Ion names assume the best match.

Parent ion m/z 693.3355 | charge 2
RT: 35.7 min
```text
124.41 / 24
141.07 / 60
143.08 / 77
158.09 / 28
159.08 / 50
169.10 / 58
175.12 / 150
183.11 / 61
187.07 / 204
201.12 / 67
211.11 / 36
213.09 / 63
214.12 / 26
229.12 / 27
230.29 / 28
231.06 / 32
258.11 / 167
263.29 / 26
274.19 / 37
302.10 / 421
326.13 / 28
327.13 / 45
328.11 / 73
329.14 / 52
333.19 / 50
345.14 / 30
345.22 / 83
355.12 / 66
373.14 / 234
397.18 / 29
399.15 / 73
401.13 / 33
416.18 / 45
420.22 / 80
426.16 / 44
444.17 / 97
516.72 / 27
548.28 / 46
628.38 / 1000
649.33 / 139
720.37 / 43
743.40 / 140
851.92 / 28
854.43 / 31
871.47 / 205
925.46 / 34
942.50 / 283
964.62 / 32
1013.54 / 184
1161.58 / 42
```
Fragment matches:
143.08 → internal AA
158.09 → y1-NH3
159.08 → a2
175.12 → y1
187.07 → b2
213.09 → internal DP
214.12 → internal AAA
231.06 → internal DD
258.11 → internal DAA
274.19 → y2
302.10 → b3
329.14 → internal DAAA
345.14 → a4
345.22 → y3
355.12 → b4-H2O
373.14 → b4
416.18 → a5
426.16 → b5-H2O
444.17 → b5
628.38 → y6
743.40 → y7
854.43 → y8-NH3
871.47 → y8
942.50 → y9
1013.54 → y10
Top candidate: ADDAAAQDPSVAVR 99%
Elemental formula: C56H92N18O23
Calculated mass: 1384.6583 Da
Matched intensity: 76%
Source protein: leucine--tRNA ligase (PTSG_10153, F2UQG4)
Position in protein: 699-712
Protein's organism: Salpingoeca rosetta
Precursor neutral mass: 1384.656 Da
Order taken from the database: A1-D2, P9-V11

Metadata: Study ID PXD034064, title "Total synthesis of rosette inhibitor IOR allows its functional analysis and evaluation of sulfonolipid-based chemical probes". The digest was prepared with trypsin.